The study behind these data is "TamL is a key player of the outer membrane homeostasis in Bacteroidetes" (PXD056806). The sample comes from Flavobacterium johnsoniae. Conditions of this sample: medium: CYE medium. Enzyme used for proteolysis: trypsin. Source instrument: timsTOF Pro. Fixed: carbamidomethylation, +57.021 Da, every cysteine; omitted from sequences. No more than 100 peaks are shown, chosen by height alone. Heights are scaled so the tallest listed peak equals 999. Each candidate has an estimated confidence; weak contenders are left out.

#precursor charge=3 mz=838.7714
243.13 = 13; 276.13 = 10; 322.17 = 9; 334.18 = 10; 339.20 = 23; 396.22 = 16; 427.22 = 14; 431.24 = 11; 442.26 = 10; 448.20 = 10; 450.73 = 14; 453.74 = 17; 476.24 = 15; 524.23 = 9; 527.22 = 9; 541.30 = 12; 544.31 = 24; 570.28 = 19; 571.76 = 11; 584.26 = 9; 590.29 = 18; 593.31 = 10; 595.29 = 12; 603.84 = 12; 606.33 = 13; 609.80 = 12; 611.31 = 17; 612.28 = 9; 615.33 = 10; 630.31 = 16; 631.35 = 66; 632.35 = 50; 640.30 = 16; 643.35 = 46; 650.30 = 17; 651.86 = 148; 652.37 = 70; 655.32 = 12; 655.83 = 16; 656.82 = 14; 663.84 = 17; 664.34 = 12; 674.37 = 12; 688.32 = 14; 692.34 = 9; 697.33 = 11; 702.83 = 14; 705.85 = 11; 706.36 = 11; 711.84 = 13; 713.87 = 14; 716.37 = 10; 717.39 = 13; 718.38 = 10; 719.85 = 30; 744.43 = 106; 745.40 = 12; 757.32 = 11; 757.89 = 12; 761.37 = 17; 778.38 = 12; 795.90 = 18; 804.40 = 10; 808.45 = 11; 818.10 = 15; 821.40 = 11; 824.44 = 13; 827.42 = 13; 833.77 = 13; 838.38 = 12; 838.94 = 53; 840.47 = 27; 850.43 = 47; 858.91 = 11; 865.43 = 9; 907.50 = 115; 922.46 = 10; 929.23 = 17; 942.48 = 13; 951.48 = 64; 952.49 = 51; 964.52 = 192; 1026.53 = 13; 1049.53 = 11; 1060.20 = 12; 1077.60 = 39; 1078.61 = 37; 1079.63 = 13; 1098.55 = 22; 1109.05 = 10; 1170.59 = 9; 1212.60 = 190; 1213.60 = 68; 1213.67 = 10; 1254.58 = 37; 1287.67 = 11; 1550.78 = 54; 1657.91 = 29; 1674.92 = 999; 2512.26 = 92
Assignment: KLTTNEYTFNPQLGYISLQQR
Confidence in the match: very high, 99%
Mods: none
Elemental formula: C113H176N30O35
Theoretical neutral mass: 2513.2914 Da
Precursor mass error: +0.4 ppm
Matched intensity: 43%
Backbone bonds with an ion: 13 of 20
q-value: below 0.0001
Source protein: Protein involved in gliding motility SprA (SAMN05444388_101261, A0A1M5G5I4)
Location: 433-453
Taxon: Flavobacterium johnsoniae
Precursor neutral mass: 2513.292 Da
Order not shown by the fragments: K1-Y7
Ions assigned: y3 = 431.24; y4 = 544.31; y5 = 631.35; y6 = 744.43; y7 = 907.50; y8 = 964.52; y9 = 1077.60; y11(2+) = 651.86; b7 = 850.43; b8 = 951.48; b8(2+) = 476.24; b9 = 1098.55; b10 = 1212.60; b11(2+) = 655.32; b13 = 1550.78; b14(2+) = 804.40; b16(2+) = 942.48; b20(2+) = 1170.59; y11-NH3(2+) = 643.35; y14-NH3(2+) = 824.44; b5-NH3 = 541.30; b14-NH3(2+) = 795.90; internal-LGY = 334.18; internal-PQL = 339.20; internal-ISLQ = 442.26; y5 M+1 = 632.35; y11(2+) M+1 = 652.37; b11(2+) M+1 = 655.83; b8 M+1 = 952.49; y9 M+1 = 1078.61; b10 M+1 = 1213.60